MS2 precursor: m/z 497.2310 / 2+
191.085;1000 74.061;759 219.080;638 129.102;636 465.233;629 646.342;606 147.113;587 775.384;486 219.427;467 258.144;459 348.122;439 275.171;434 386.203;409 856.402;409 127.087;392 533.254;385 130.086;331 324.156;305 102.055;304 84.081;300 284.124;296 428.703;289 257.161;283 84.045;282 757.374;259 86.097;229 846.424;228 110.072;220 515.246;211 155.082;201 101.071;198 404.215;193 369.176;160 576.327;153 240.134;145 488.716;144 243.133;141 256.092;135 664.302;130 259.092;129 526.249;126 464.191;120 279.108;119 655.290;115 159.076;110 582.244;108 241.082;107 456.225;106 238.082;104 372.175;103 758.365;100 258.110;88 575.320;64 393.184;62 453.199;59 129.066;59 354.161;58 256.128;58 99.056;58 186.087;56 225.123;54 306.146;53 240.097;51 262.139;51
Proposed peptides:
1. M(+15.99)AELEEQK 99%
Chemical formula: C40H68N10O17S; Theoretical neutral mass: 992.4485 Da; Mass error: -1.0 ppm; Explained intensity: 69%; Cleavages seen: 7 of 7; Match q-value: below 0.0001; Protein: Glycerol-3-phosphate dehydrogenase (Gpo1, Q7K569); Protein's organism: Drosophila melanogaster; Measured neutral mass: 992.447 Da; Order not shown by the fragments: none
Peak assignments:
- imm. E-H2O, 84.045
- imm. K-NH3, 84.081
- imm. L/I, 86.097
- imm. Q, 101.071
- imm. E, 102.055
- y(1)-H2O, 129.102
- y(1)-NH3, 130.086
- y(1), 147.113
- b(2)-CH4SO, 155.082
- a(2), 191.085
- b(2), 219.080
- int. EL-H2O, 225.123
- int. EQ-H2O, 240.097
- int. EE-H2O, 241.082
- int. EL, 243.133
- y(2)-H2O, 257.161
- int. EQ, 258.110
- y(2)-NH3, 258.144
- int. EE, 259.092
- y(2), 275.171
- b(3)-CH4SO, 284.124
- b(3), 348.122
- int. ELE, 372.175
- y(3)-H2O, 386.203
- y(3), 404.215
- p-CH4SO²⁺, 465.233
- p-NH3²⁺, 488.716
- y(4)-H2O, 515.246
- b(5)-CH4SO, 526.249
- y(4), 533.254
- y(5), 646.342
- b(6)-CH4SO, 655.290
- y(6)-H2O, 757.374
- y(6), 775.384
- y(7), 846.424

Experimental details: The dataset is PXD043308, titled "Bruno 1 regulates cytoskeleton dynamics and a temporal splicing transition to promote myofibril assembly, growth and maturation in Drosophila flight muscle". The sample derives from Drosophila melanogaster. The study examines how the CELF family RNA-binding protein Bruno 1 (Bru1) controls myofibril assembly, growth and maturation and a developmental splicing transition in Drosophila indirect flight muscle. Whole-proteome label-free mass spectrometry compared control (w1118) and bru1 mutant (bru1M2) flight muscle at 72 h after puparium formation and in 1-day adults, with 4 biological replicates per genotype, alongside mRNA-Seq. The sample: material: flight muscle. The protein sample was treated with trypsin for digestion. The mass spectrometer used was Q Exactive HF, with HCD as the fragmentation method.